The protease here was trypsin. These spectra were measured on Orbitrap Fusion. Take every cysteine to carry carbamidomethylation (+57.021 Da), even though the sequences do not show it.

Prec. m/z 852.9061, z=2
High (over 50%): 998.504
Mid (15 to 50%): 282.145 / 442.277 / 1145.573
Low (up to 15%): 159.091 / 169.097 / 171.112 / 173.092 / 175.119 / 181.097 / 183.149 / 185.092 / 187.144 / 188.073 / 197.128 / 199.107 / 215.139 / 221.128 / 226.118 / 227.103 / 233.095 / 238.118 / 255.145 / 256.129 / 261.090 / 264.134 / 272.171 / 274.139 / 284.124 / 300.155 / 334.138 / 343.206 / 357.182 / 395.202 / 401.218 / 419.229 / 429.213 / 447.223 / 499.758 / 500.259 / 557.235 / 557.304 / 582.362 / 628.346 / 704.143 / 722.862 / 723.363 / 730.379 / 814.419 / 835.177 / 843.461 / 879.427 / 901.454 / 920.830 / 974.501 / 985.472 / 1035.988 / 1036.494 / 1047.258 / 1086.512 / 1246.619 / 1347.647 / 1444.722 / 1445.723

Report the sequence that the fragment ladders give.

Taking the precursor at m/z 852.9061 with its charge of 2+, we get a neutral mass of 1703.798 Da.

From a start of water plus a proton (19.018), the y ions read from the C-terminal end:
y1 175.119: +156.101 = R
y2 272.171: +97.052 = P
y3 343.206: +71.035 = A
y4 442.277: +99.071 = V
y5 557.304: +115.027 = D
y6 628.346: +71.042 = A
y7 814.419: +186.073 = W
y8 901.454: +87.035 = S
y9 998.504: +97.050 = P
y10 1145.573: +147.069 = F
y11 1246.619: +101.046 = T
y13 1444.722: +198.103 = possibly P + T (order not shown)
The gap from the last y ion to the whole peptide (MH+) is 260.08, which corresponds to possibly E + M (order not shown)

Sequence with mass gaps: {260.08}{198.103}TFPSWADVAPR.

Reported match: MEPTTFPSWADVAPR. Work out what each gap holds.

Gap 260.08 -> ME (260.083)
Gap 198.103 -> PT (198.100)
Peptide mass: 1703.798 Da (calculated).

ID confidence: high, 99%
What each peak is: imm(W) (159.091); AP internal (169.097); VA internal (171.112); y1 (175.119); PT-H2O internal (181.097); PS internal (185.092); PT internal (199.107); EP internal (227.103); a2 (233.095); y2-NH3 (255.145); b2 (261.090); y2 (272.171); PTT-H2O internal (282.145); PTT internal (300.155); y3 (343.206); y4 (442.277); PTTF internal (447.223); y9^2 (499.758); y9^2 isotope (500.259); PSWAD internal (557.235); y5 (557.304); y6 (628.346); y13^2 (722.862); y13^2 isotope (723.363); y7 (814.419); y8 (901.454); y9 (998.504); y10 (1145.573); y11 (1246.619); y13 (1444.722); y13 isotope (1445.723)